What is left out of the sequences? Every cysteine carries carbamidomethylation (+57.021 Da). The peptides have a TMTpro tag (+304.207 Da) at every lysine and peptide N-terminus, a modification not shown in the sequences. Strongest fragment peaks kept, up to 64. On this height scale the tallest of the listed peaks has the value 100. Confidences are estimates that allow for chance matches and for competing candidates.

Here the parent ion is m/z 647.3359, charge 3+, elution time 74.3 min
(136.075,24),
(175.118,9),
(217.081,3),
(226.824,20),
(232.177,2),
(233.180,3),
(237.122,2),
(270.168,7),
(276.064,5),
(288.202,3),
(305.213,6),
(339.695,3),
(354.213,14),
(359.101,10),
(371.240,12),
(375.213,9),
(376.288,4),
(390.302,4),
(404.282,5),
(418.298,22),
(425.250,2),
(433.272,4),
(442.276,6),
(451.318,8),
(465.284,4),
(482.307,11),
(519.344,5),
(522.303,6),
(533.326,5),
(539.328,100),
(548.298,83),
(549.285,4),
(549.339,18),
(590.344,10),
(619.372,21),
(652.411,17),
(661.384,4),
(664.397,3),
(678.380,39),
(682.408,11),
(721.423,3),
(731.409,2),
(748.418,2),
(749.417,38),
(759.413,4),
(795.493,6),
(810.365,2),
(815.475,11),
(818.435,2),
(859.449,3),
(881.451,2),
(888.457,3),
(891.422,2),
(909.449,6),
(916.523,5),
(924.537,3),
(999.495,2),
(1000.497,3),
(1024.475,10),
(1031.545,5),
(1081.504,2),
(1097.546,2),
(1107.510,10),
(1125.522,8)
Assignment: LMEACDTYIPAPVR
ID confidence: 0.99
PTMs: only the fixed ones | Monoisotopic mass: 1938.9868 Da | Share of listed intensity explained: 60% | Cleavages seen: 12 of 13 | From protein: Elongation factor Tu (tuf, Q6MJ00) | Taxon: Bdellovibrio bacteriovorus | Measured neutral mass: 1938.986 Da | Stretches of unproven order: P12-V13
Assignments: 136.075 is Y immonium, 175.118 is y1+, 217.081 is DT internal, 270.168 is y5++, 276.064 is CD internal, 305.213 is whole tag, 354.213 is y3-NH3+, 371.240 is y3+, 390.302 is a1+, 418.298 is b1+, 425.250 is y4-NH3+, 442.276 is y4+, 522.303 is y5-NH3+, 539.328 is y5+, 549.339 is b2+, 652.411 is y6+, 678.380 is b3+, 721.423 is a4+, 731.409 is b4-H2O+, 749.417 is b4+, 815.475 is y7+, 881.451 is a5+, 909.449 is b5+, 916.523 is y8+, 1024.475 is b6+, 1031.545 is y9+, 1107.510 is b7-H2O+, 1125.522 is b7+
Likely co-fragmented peptide: ITYLEQENYPPLR (3+, m/z 647.35): 288.202 is y2+, 482.307 is y4+, 519.344 is b2+, 682.408 is b3+, 759.413 is y6+, 795.493 is b4+, 888.457 is y7+, 924.537 is b5+

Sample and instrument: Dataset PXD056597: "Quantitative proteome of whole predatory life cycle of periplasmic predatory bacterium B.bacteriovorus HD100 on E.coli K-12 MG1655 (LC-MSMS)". Sample organism: Bdellovibrio bacteriovorus HD100. The sample: strain: HD100 and K-12 MG1655; material: cell pellet; genotype: wild type; medium: Ca/HEPES buffer. The enzyme used for digestion was trypsin. Acquired on Orbitrap Fusion Lumos.